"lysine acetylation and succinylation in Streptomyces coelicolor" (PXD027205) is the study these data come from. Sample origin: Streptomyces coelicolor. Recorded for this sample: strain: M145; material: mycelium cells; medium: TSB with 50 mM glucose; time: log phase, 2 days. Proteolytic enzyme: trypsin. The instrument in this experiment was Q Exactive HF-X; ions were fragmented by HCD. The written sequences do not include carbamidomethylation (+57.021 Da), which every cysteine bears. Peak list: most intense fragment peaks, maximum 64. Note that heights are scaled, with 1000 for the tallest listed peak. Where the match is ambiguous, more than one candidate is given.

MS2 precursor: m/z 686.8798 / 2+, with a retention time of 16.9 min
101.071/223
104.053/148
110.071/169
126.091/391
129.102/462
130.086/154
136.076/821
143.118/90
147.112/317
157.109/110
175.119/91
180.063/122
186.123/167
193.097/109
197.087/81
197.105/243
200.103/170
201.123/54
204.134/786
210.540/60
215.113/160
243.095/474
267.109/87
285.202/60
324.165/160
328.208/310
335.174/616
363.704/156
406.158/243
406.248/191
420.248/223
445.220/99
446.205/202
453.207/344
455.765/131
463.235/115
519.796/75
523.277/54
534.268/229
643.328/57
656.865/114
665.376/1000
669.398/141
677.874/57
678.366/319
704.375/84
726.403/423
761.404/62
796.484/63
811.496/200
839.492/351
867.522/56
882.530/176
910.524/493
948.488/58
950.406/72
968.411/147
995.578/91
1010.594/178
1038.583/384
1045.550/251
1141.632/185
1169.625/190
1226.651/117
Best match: RK(carb)PPFGIAQMGK
Certainty: fairly confident, 90%
Close rivals: none found
Chemical formula: C61H101N19O15S | Monoisotopic mass: 1371.7445 Da | Observed mass: 1371.745 Da
Assignments: 204.134 = y2; 335.174 = y3; 910.524 = b8; 129.102 = y1-H2O; 726.403 = b6; 1038.583 = b9; 839.492 = b7; 678.366 = prec-NH3^2; 147.112 = y1; 328.208 = b2; 1045.550 = y10; 534.268 = y5; 420.248 = b7^2; 101.071 = Imm-Q; 446.205 = y4-NH3; 811.496 = a7; 1169.625 = b10; 1141.632 = a10; 1010.594 = a9; 882.530 = a8; 200.103 = int(AQ); 186.123 = y2-H2O; 363.704 = b6^2; 130.086 = y1-NH3; 104.053 = Imm-M; 455.765 = b8^2; 1226.651 = b11; 463.235 = y4; 445.220 = y4-H2O; 704.375 = y7; 519.796 = b9^2; 948.488 = y9; 677.874 = prec-H2O^2; 523.277 = y10^2